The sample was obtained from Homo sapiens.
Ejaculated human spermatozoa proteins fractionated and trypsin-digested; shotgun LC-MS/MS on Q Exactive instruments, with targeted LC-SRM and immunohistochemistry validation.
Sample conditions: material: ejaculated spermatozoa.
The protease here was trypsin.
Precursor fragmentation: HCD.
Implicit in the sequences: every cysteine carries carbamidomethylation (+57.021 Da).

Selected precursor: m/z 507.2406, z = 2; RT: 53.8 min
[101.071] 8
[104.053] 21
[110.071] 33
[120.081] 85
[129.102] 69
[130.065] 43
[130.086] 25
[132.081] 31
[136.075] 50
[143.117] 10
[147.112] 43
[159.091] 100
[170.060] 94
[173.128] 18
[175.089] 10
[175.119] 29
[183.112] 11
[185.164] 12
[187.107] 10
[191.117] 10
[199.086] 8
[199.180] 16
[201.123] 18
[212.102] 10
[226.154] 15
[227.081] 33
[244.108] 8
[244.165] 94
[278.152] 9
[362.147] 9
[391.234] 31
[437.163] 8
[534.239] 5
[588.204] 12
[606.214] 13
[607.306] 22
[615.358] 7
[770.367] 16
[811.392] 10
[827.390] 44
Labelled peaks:
| m/z | ion |
|---|---|
| 120.08 | Imm-F |
| 129.10 | y1-H2O |
| 130.09 | y1-NH3 |
| 136.08 | Imm-Y |
| 147.11 | y1 |
| 159.09 | Imm-W |
| 226.15 | y2-H2O |
| 244.11 | b2 |
| 244.17 | y2 |
| 391.23 | y3 |
| 437.16 | internal GYTD |
| 607.31 | y5 |
| 770.37 | y6 |
| 827.39 | y7 |
Peptide: WGYTDFPK
Match probability: 99%
Runners-up: -
Molecular formula: C50H64N10O13 | Monoisotopic mass: 1012.4654 Da | Explained intensity: 56% | Residues whose order the peaks leave open: T4-D5